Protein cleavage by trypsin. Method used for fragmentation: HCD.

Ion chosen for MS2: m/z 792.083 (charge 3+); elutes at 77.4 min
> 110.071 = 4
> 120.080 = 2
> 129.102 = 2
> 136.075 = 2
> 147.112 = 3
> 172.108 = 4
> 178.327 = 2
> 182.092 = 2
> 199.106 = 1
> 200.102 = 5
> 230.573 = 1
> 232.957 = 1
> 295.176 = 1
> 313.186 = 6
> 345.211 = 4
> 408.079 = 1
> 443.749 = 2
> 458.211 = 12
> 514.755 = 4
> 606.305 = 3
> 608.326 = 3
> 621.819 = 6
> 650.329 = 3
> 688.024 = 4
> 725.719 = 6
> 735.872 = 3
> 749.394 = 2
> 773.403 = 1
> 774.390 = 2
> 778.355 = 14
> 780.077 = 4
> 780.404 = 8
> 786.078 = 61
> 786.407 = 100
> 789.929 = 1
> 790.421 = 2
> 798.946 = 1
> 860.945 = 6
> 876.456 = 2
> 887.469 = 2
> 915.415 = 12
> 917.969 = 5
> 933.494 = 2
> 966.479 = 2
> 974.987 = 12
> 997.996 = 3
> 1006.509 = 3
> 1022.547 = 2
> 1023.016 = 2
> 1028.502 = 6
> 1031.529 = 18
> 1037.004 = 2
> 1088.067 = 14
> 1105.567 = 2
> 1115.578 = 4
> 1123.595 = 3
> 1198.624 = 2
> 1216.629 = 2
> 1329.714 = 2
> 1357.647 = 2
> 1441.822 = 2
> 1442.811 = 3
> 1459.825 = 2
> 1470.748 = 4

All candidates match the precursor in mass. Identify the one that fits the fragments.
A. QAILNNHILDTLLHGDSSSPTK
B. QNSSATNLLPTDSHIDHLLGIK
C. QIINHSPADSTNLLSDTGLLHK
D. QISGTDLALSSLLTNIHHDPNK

A, sequence QAILNNHILDTLLHGDSSSPTK. b and y ions matched to peaks: 22 for A, 2 for B, 3 for C and 3 for D.

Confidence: very strong, 99%
Peak labels:
Imm-H: 110.071
y1-H2O+: 129.102
y1+: 147.112
a2+: 172.108
b2-H2O+: 182.092
int. PT: 199.106
b2+: 200.102
b3-H2O+: 295.176
b3+: 313.186
y3+: 345.211
b8-H2O++: 443.749
y9++: 458.211
y10++: 514.755
y6+: 606.305
b11-H2O++: 608.326
y12++: 621.819
y19+++: 688.024
y20+++: 725.719
y14++: 735.872
y21+++: 749.394
b7-H2O+: 773.403
b7-NH3+: 774.390
y8+: 778.355
p-H2O+++: 786.078
p-NH3+++: 786.407
b14-H2O++: 789.929
b14-NH3++: 790.421
b14++: 798.946
y16++: 860.945
b16-NH3++: 876.456
b8-NH3+: 887.469
y9+: 915.415
y17++: 917.969
y18-NH3++: 966.479
y18++: 974.987
b19-H2O++: 1006.509
y19-NH3++: 1023.016
y10+: 1028.502
y19++: 1031.529
y20++: 1088.067
b21-H2O++: 1105.567
b10-NH3+: 1115.578
y21++: 1123.595
b11-NH3+: 1216.629
b12-NH3+: 1329.714
y13+: 1357.647
b13-H2O+: 1441.822
b13-NH3+: 1442.811
b13+: 1459.825
y14+: 1470.748